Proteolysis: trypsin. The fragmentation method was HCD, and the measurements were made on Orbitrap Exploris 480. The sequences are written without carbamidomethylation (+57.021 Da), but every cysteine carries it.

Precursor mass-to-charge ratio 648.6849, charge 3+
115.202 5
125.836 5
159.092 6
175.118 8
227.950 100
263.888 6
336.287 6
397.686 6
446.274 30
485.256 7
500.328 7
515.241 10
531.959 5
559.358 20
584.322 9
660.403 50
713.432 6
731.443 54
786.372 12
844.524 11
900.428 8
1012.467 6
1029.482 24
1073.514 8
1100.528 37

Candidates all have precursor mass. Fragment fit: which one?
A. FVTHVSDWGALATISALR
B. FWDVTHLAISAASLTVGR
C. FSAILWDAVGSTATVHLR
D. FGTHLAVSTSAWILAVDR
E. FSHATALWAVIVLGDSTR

Which one? A, FVTHVSDWGALATISALR.

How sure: confident
Assigned peaks: 175.118: y1+ | 446.274: y4+ | 559.358: y5+ | 660.403: y6+ | 731.443: y7+ | 844.524: y8+ | 485.256: b4+ | 584.322: b5+ | 786.372: b7+ | 1029.482: b9+ | 515.241: b9++ | 1100.528: b10+ | 713.432: y7-H2O+ | 159.092: imm. W